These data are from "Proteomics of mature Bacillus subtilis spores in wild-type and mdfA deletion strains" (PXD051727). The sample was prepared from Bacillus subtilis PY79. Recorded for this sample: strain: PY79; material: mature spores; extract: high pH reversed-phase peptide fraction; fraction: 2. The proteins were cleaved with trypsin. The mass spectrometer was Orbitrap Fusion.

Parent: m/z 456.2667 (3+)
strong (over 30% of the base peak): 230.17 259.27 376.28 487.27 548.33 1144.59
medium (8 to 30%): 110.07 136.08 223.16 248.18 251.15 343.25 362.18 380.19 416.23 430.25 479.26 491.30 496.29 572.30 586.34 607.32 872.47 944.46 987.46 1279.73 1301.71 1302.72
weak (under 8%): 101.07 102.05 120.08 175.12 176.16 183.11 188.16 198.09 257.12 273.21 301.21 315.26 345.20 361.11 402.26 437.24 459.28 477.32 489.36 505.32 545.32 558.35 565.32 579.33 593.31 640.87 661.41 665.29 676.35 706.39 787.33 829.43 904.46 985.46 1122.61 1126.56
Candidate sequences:
  HIEVQVIGDK(tmt) - 0.99
Calculated mass: 1365.7819 Da; Precursor error: -2.7 ppm; Share of listed intensity explained: 36%; Bond coverage: 8 of 9; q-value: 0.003; Source protein: Pyruvate carboxylase (pyc, Q9KWU4); Position in protein: 213-222
Fragment ions:
- 376.28: y1
- 230.17: cleaved tag
- 548.33: y3
- 607.32: b5
- 479.26: b4
- 251.15: b2
- 110.07: imm. H
- 223.16: a2
- 380.19: b3
- 362.18: b3-H2O
- 491.30: y2
- 661.41: y4
- 101.07: imm. Q
- 706.39: b6
- 579.33: a5
- 102.05: imm. E